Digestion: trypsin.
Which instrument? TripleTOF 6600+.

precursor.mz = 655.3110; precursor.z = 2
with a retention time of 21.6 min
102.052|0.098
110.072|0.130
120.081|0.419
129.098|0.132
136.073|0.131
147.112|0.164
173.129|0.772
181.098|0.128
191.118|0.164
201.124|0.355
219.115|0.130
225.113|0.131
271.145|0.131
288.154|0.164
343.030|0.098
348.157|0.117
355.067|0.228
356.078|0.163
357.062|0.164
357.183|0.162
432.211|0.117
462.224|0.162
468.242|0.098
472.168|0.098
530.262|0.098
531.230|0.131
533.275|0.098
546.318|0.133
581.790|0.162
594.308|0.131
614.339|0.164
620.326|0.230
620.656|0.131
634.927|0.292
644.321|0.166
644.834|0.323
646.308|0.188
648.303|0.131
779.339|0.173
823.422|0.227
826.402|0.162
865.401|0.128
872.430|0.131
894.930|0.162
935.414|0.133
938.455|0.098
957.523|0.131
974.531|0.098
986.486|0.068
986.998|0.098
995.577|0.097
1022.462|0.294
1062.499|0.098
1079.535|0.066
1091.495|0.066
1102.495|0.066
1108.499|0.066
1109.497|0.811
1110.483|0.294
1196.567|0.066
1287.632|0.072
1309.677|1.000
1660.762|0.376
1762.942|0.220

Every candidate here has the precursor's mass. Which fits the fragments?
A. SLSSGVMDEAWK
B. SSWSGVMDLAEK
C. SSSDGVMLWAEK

A - SLSSGVMDEAWK.

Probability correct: 99%
What each peak is: 147.112: y1; 173.129: a2; 201.124: b2; 288.154: b3; 357.183: b4-H2O; 432.211: b5; 533.275: y4; 646.308: precursor-H2O 2+; 648.303: y5; 779.339: y6; 935.414: y8; 1022.462: y9; 1091.495: y10-H2O; 1109.497: y10